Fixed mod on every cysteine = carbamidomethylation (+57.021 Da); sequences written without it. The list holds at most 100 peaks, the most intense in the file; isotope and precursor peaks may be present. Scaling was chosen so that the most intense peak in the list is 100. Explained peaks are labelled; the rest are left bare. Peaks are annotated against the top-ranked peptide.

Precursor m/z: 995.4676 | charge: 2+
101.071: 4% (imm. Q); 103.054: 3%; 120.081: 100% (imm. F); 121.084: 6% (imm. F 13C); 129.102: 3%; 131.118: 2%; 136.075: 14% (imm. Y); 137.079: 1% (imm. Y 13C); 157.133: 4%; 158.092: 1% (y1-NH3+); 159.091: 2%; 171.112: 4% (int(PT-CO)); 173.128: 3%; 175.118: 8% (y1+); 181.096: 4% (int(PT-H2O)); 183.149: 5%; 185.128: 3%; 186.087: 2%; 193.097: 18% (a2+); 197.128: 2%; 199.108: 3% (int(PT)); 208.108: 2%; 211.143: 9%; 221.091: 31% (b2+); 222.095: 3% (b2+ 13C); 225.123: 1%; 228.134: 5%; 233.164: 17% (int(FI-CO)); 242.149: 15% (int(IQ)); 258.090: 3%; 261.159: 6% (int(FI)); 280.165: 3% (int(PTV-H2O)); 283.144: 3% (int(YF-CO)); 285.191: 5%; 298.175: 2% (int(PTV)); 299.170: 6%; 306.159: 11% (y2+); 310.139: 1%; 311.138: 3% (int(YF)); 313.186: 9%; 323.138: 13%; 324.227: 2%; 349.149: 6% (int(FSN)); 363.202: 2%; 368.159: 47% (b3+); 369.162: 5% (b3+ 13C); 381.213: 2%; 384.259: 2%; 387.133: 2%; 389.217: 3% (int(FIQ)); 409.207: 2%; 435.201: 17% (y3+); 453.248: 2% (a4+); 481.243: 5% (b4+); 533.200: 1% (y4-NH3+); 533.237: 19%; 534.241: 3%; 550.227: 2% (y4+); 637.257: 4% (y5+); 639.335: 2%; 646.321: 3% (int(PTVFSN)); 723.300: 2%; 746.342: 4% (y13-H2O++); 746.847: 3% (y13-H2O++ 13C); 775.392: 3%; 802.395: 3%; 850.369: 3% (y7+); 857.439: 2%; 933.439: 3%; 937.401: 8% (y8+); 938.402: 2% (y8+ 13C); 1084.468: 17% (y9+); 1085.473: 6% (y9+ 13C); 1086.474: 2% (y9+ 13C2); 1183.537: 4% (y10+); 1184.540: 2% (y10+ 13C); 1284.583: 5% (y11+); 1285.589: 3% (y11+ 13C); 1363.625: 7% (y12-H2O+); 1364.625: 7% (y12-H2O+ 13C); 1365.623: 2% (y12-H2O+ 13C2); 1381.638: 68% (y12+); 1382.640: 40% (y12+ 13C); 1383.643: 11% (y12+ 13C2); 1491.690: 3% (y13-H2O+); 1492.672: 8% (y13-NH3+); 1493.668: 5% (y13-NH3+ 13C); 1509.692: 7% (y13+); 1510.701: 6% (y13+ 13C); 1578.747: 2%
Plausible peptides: {"GYFIQPTVFSNVSDEMR": "very strong"}
PTMs: none
Chemical formula: C89H132N22O28S
Monoisotopic mass: 1988.9302 Da
Precursor mass error: -4.8 ppm
Matched intensity: 81%
Backbone bonds with an ion: 14 of 16
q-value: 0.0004
Species: Equus caballus
Observed mass: 1988.921 Da
Order taken from the database: G1-Y2, N11-V12

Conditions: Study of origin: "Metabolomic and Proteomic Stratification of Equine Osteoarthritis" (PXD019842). Biological source: Equus caballus. Recorded for this sample: material: synovial fluid; extract: ProteoMiner depleted. The peptides result from digestion with trypsin. The measurements were made on Q Exactive.